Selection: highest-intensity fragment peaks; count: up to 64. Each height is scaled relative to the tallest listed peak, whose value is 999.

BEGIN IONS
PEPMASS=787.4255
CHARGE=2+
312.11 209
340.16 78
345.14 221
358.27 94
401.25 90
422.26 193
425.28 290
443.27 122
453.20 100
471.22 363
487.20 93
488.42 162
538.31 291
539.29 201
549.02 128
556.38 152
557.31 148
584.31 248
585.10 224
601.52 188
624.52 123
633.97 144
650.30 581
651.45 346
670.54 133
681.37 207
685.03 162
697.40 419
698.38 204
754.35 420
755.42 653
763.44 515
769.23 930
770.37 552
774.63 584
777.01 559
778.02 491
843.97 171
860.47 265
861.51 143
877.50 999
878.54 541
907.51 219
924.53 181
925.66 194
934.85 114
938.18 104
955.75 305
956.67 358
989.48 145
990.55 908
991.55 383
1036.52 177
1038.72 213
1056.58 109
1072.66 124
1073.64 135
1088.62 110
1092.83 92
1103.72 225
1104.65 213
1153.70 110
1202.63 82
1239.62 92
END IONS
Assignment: (fo)-LSEIILNINNSTSK
Estimated probability: 0.65
Lower-ranked matches: LS(fo)EIILNINNSTSK (prob. 0.25)
Same sequence; the site is what is uncertain.
Taxon: Saccharomyces cerevisiae
Observed mass: 1572.836 Da
Peak labels, taking the likeliest candidate:
340.16: b3-18
358.27: b3
422.26: y4
443.27: a4
453.20: b4-18
471.22: b4
556.38: a5
584.31: b5
650.30: y6
697.40: b6
698.38: b6 isotope
763.44: y7
860.47: y8-17
861.51: y8-17 isotope
877.50: y8
878.54: y8 isotope
907.51: b8-17
924.53: b8
990.55: y9
991.55: y9 isotope
1038.72: b9
1103.72: y10
1239.62: b11

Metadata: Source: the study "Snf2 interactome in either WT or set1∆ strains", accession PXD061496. organism=Saccharomyces cerevisiae. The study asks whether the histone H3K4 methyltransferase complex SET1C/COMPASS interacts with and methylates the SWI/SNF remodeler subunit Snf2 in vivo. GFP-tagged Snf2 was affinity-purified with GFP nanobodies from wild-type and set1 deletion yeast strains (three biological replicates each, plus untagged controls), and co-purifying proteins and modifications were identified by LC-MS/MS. The sample: material: Snf2-GFP affinity purification; extract: GFP nanobody pull-down, in-gel trypsin digest. Peptides were produced with trypsin as the protease. The mass spectrometer was Orbitrap Fusion. Fragment masses are of low resolution, good to about 0.5 m/z.